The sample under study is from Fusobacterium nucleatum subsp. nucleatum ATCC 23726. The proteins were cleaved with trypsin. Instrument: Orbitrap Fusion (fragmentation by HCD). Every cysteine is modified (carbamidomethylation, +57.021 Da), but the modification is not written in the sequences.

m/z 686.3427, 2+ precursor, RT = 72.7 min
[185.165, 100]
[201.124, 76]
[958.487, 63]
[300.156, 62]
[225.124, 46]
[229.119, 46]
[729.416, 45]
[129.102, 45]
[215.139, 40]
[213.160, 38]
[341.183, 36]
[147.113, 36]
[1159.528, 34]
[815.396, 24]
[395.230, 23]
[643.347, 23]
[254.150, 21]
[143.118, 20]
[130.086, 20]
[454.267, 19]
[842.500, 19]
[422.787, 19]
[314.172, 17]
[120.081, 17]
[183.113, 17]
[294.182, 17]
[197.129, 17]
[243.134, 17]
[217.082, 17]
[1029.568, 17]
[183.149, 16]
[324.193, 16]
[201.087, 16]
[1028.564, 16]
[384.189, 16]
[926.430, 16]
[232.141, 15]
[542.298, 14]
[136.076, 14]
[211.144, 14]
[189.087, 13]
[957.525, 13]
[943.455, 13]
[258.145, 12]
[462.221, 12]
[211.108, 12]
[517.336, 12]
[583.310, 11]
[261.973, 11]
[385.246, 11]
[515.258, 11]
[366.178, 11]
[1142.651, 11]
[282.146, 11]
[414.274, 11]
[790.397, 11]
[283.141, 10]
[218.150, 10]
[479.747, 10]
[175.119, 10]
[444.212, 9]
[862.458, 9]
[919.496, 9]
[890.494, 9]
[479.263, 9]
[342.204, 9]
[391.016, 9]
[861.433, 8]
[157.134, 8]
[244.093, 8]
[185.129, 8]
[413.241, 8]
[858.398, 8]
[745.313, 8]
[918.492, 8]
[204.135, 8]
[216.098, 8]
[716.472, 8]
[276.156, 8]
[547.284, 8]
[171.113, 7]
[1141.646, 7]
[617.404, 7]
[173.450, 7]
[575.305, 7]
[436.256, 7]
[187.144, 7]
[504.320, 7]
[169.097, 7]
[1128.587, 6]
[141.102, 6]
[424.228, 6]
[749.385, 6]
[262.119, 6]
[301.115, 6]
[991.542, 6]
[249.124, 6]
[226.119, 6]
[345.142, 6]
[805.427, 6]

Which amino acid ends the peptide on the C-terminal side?
Lysine [K].

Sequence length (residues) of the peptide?
It has 12 residues.

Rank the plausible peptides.
IVSEQGDTFTFK
Estimated confidence: 99%

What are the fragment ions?
a(2) = 185.165, y(1)-H2O = 129.102, b(2) = 213.160, y(1) = 147.113, y(10) = 1159.528, y(7) = 815.396, y(3) = 395.230, y(5) = 643.347, y(1)-NH3 = 130.086, imm F = 120.081, y(2) = 294.182, y(8)-NH3 = 926.430, y(4) = 542.298, y(8) = 943.455, VSEQ internal = 444.212, QGD internal = 301.115, SEQ internal = 345.142
Likely also present: EVLADLPDKIEK, charge 2, m/z 685.38; its peaks: b(2) = 229.119, y(2) = 276.156, b(3) = 342.204, b(4) = 413.241, y(4) = 517.336, y(6) = 729.416, y(7) = 842.500, y(8) = 957.525, y(9) = 1028.564, y(10) = 1141.646